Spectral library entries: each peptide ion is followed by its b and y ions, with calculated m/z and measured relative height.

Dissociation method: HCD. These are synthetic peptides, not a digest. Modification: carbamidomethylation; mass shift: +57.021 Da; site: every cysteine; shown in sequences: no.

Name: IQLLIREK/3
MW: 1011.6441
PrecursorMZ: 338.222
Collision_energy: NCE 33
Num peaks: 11
147.113 11 y1
242.150 9 b2
273.174 4 y4^2
276.155 5 y2
329.716 16 y5^2
355.234 3 b3
386.258 3 y6^2
432.257 38 y3
545.341 91 y4
658.425 100 y5
771.509 13 y6

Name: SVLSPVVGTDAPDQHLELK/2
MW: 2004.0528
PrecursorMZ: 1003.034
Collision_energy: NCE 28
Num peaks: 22
187.108 14 b2
260.197 3 y2
300.192 22 b3
387.224 23 b4
484.277 7 b5
502.324 4 y4
583.345 12 b6
639.382 5 y5
682.413 13 b7
711.865 4 y13^2
767.441 5 y6
809.925 100 y15^2
853.441 29 y16^2
909.983 18 y17^2
979.521 24 y8
1026.547 4 b11
1050.558 27 y9
1165.585 12 y10
1266.632 17 y11
1323.654 57 y12
1422.722 16 y13
1618.844 15 y15

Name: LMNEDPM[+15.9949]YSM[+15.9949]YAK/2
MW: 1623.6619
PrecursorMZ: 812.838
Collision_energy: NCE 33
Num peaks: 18
147.113 26 y1
218.150 33 y2
245.132 48 b2
359.175 29 b3
381.213 29 y3
488.217 4 b4
511.720 52 y8^2
528.249 12 y4
569.233 7 y9^2
603.244 16 b5
615.281 33 y5
756.296 3 y12^2
778.344 27 y6
925.379 8 y7
1022.432 100 y8
1137.459 26 y9
1266.502 7 y10
1380.545 15 y11

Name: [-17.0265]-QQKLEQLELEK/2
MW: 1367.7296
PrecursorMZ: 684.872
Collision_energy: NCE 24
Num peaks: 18
147.113 65 y1
240.098 12 b2
276.155 43 y2
368.193 25 b3
389.239 55 y3
481.277 82 b4
518.282 42 y4
565.327 61 y9^2
610.320 55 b5
631.366 30 y5
738.378 17 b6
759.425 65 y6
851.462 18 b7
888.467 100 y7
980.505 37 b8
1001.551 69 y8
1093.589 21 b9
1222.631 41 b10

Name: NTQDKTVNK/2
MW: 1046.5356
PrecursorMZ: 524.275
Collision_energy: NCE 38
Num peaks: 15
147.113 100 y1
216.098 66 b2
261.156 99 y2
344.156 14 b3
360.224 32 y3
416.730 10 y7^2
459.183 9 b4
461.272 43 y4
467.254 30 y8^2
589.367 37 y5
688.326 24 b6
704.394 62 y6
787.394 13 b7
832.452 22 y7
933.500 13 y8

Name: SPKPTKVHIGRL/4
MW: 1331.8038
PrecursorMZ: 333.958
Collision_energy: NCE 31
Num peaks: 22
132.102 1 y1
157.097 14 b3^2
185.092 5 b2
229.658 3 y4^2
288.203 2 y2
298.187 33 y5^2
313.187 7 b3
340.882 11 y9^3
345.224 85 y3
347.722 11 y6^2
383.580 6 y10^3
411.769 27 y7^2
415.931 3 y11^3
458.309 62 y4
462.293 29 y8^2
510.819 100 y9^2
574.867 12 y10^2
595.367 86 y5
694.436 55 y6
822.531 24 y7
923.578 19 y8
1020.631 6 y9

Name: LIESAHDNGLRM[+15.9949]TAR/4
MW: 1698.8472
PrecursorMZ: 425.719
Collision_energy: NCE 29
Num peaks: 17
175.119 15 y1
227.175 27 b2
246.156 8 y2
347.204 5 y3
396.196 60 y10^3
410.727 2 y7^2
419.875 30 y11^3
448.886 60 y12^3
467.748 52 y8^2
491.900 100 y13^3
525.261 52 y9^2
525.764 27 b10^2
529.595 65 y14^3
593.791 60 y10^2
629.309 30 y11^2
672.826 88 y12^2
737.347 38 y13^2

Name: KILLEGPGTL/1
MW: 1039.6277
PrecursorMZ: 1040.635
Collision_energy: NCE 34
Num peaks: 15
233.150 14 y2
242.186 15 b2
290.171 3 y3
355.270 39 b3
387.224 87 y4
444.245 80 y5
468.354 45 b4
573.288 28 y6
597.397 100 b5
654.419 66 b6
686.372 23 y7
751.471 6 b7
799.456 11 y8
808.493 14 b8
909.540 24 b9

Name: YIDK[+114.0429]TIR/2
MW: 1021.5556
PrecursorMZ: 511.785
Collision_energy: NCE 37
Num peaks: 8
175.119 13 y1
277.155 4 b2
288.203 5 y2
389.251 12 y3
430.253 2 y6^2
631.389 25 y4
746.416 100 y5
859.500 25 y6

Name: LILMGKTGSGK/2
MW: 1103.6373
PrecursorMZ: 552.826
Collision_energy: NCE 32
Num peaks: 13
147.113 4 y1
227.175 61 b2
340.259 18 b3
348.188 12 y4
383.200 10 y8^2
439.742 41 y9^2
449.235 15 y5
496.284 13 y10^2
577.330 4 y6
634.352 50 y7
765.392 61 y8
878.476 100 y9
991.560 5 y10